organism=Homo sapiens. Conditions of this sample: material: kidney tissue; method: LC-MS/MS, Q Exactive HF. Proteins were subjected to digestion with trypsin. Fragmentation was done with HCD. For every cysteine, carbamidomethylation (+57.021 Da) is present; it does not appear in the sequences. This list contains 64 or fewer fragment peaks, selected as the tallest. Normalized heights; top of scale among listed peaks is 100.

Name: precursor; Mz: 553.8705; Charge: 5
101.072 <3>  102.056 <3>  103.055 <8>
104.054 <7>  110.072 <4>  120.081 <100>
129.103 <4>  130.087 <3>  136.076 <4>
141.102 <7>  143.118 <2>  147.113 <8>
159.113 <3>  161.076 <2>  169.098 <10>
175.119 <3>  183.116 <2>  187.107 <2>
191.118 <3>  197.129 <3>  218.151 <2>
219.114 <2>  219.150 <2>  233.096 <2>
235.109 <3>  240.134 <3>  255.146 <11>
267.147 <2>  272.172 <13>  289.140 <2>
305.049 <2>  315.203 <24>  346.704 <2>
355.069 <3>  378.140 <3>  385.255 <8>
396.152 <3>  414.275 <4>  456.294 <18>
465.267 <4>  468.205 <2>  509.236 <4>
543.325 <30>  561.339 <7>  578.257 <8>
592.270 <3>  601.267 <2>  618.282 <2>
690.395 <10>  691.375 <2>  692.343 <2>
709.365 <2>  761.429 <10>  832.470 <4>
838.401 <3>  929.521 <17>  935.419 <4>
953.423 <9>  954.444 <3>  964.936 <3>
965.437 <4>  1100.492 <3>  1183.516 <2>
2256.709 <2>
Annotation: 175.119 (y1); 272.172 (y2); 385.255 (y3); 456.294 (y4); 543.325 (y5); 690.395 (y6); 761.429 (y7); 832.470 (y8); 929.521 (y9); 465.267 (y9++); 396.152 (b3); 509.236 (b4); 838.401 (b7); 953.423 (b8); 1100.492 (b9); 601.267 (b10++); 255.146 (y2-NH3); 378.140 (b3-H2O); 578.257 (b5-H2O); 935.419 (b8-H2O); 468.205 (b8-H2O++); 592.270 (b10-H2O++); 102.056 (a1); 141.102 (int. PA-CO); 169.098 (int. PA); 191.118 (int. AF-CO); 219.114 (int. AF); 233.096 (int. MT); 235.109 (int. FS); 240.134 (int. PAA); 101.072 (Q immonium); 104.054 (M immonium); 110.072 (H immonium); 120.081 (F immonium)
Call: EEHLSIEDFTQAFGMTPAAFSALPR
Probability: 99%
Modifications: none | Formula: C124H185N31O39S | Calculated monoisotopic mass: 2764.3167 Da | Error: -0.2 ppm | Explained intensity: 74% | Protein: Villin-1 (VIL1, P09327) | Species: Homo sapiens